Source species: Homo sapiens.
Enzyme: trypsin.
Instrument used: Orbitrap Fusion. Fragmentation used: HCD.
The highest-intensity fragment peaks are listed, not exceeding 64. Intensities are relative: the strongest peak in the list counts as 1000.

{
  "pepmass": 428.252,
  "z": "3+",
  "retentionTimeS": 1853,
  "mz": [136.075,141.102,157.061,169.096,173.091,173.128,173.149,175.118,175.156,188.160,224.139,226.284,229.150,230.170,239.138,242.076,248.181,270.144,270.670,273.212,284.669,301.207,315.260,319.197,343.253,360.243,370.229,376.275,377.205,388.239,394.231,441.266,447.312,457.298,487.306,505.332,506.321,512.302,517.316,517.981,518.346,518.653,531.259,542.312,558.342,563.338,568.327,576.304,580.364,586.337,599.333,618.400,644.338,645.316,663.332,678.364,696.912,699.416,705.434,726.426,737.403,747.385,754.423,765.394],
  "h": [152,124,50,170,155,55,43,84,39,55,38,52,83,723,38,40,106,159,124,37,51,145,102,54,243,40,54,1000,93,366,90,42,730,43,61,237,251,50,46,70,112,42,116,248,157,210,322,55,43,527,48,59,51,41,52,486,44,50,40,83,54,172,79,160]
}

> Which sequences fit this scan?
(+229.16)-LYGDSAAK(+229.16)
Conf.: 0.99
Lower-ranked matches: none

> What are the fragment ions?
y1 at 376.275, y2 at 447.312, intact tag at 230.170, b4 at 678.364, b2 at 506.321, b1 at 343.253, b3 at 563.338, b5-H2O at 747.385, b5 at 765.394, imm(Y) at 136.075, y3 at 518.346, a1 at 315.260, a5 at 737.403

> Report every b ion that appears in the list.
b1, b2, b3, b4 and b5.

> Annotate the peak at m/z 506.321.
The ion at m/z 506.321 is b2, corresponding to the first 2 residues (LY), charge 1+.

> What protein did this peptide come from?
Gem-associated protein 8 (GEMIN8, Q9NWZ8), residues 204 to 211.

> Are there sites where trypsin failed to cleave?
It has none.